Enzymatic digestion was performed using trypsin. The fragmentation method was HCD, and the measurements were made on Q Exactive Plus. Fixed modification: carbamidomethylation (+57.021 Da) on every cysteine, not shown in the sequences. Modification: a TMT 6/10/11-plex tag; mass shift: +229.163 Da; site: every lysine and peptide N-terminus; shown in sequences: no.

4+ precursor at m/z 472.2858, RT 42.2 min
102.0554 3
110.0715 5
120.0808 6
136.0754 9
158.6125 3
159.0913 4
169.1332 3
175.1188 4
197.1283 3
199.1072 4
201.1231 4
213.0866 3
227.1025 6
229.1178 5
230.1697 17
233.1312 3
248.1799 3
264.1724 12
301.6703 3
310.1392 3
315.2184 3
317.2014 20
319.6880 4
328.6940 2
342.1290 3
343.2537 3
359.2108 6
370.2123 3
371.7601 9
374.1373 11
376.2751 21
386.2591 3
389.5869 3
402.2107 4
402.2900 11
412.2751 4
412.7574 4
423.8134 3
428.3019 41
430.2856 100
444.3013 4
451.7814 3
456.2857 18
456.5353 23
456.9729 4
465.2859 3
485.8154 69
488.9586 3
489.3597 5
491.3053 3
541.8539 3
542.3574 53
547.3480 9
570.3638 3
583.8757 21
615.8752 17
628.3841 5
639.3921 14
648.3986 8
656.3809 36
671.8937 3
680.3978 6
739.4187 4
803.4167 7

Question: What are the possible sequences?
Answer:
* SLPEM[Oxidation]IDILRPK, 99%

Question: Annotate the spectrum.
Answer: 430.2856 is b2, 485.8154 is y6^2, 542.3574 is y7^2, 428.3019 is y5^2, 656.3809 is b4, 456.5353 is prec-CH4SO^4 iso1, 583.8757 is y8-CH4SO^2, 376.2751 is y1, 317.2014 is b1, 456.2857 is prec-CH4SO^4, 230.1697 is whole tag, 615.8752 is y8^2, 402.2900 is a2, 374.1373 is internal PEM[Oxidation], 371.7601 is y4^2, 648.3986 is y9-CH4SO^2, 803.4167 is b5, 227.1025 is internal PE, 680.3978 is y9^2, 628.3841 is a4, 229.1178 is internal ID, 739.4187 is b5-CH4SO, 199.1072 is internal PE-CO, 412.2751 is b2-H2O, 201.1231 is internal ID-CO, 102.0554 is immonium E, 315.2184 is y3^2

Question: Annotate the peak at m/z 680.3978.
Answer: The ion y9^2 gives the peak at m/z 680.3978; it corresponds to the last 9 residues (EMIDILRPK), charge 2+.

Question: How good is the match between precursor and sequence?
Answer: Calc. m/z 472.2851, error +1.5 ppm.

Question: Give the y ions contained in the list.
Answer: y1, y3, y4, y5, y6, y7, y8 and y9.

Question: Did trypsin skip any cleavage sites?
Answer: The peptide contains none.